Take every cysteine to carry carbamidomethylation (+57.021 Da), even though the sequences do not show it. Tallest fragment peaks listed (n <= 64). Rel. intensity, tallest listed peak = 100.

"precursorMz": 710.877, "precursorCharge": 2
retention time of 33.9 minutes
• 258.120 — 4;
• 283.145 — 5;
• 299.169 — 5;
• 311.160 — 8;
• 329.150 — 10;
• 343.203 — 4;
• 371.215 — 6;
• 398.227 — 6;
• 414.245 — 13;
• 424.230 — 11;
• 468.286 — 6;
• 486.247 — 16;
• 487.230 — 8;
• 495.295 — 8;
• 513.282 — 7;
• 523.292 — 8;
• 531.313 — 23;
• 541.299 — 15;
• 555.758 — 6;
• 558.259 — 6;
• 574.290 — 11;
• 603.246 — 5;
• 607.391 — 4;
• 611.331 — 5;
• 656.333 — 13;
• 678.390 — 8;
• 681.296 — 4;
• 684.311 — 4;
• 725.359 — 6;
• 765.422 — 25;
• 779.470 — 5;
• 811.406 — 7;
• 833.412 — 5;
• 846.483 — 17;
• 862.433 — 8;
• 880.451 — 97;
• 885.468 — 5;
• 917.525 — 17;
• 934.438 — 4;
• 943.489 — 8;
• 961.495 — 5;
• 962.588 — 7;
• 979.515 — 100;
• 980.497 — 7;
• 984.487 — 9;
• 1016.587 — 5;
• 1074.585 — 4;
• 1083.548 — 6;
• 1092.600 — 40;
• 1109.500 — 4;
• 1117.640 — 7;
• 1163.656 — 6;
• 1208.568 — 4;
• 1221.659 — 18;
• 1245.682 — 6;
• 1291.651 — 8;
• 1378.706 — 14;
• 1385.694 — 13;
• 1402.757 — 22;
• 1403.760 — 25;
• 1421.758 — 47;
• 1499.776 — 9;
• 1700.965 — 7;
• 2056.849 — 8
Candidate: EAGALVDSFAAELK - very likely
Modifications: none; Molecular formula: C63H101N15O22; Calculated mass: 1419.7246 Da; Share of listed intensity explained: 47%; Cleavages seen: 7 of 13; Neutral mass: 1419.739 Da; Specificity: one end was not made by the enzyme
Ions assigned: b4 = 329.150; b5-H2O = 424.230; b6-H2O = 523.292; y5 = 531.313; b6 = 541.299; b7 = 656.333; y6 = 678.390; b8-H2O = 725.359; y7 = 765.422; y8-H2O = 862.433; y8 = 880.451; y9-H2O = 961.495; y9 = 979.515; y10-H2O = 1074.585; y10 = 1092.600; y11 = 1163.656

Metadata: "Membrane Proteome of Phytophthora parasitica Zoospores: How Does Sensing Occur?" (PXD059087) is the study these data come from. Source species: Phytophthora nicotianae. Experimental condition: material: zoospore flagella membrane fraction; time: zoospore stage; medium: V8 liquid medium, then 2% water agar for 7 days, zoospores released in water; extract: membrane-enriched (Mem-PER), SDS-PAGE gel band in-gel tryptic digest. Digestion: trypsin. Instrument: timsTOF Pro.